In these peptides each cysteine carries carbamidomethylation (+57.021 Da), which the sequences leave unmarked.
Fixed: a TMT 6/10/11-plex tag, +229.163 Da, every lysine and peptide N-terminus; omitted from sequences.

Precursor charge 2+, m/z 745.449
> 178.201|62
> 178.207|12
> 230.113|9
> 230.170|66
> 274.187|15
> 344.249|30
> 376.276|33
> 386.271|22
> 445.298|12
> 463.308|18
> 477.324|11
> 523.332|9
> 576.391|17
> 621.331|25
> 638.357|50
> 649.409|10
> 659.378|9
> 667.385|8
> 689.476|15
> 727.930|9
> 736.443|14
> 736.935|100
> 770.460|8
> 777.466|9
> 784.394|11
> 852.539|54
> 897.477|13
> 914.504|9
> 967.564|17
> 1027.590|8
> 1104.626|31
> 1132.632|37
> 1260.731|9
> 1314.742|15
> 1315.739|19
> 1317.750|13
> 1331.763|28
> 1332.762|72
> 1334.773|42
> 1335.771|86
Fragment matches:
376.28: y1 +K
463.31: y2 +S
576.39: y3 +L
689.48: y4 +L
852.54: y5 +Y
967.56: y6 +D
1104.63: y7 +H
386.27: b1 +R
523.33: b2 +H
638.36: b3 +D
914.50: b5 +YL
1027.59: b6 +L
445.30: y2-H2O
621.33: b3-NH3
784.39: b4-NH3
897.48: b5-NH3
736.44: precursor-H2O++
736.94: precursor-NH3++
230.17: intact tag
Peptide candidates: {"RHDYLLSK": "99%"}
Modified residues: only the fixed ones | Elemental formula: C62[13C]8H114N16[15N]2O17 | Intensity explained: 51% | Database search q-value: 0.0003 | Source protein: Tryptophan 2,3-dioxygenase (Tdo2, P48776) | Residues: 272-279 | Precursor neutral mass: 1488.883 Da | Order not shown by the fragments: none

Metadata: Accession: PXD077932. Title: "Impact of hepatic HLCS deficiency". Sample species: Mus musculus. Proteins were digested with trypsin. Fragment spectra were generated by HCD and measured on Orbitrap Fusion Lumos.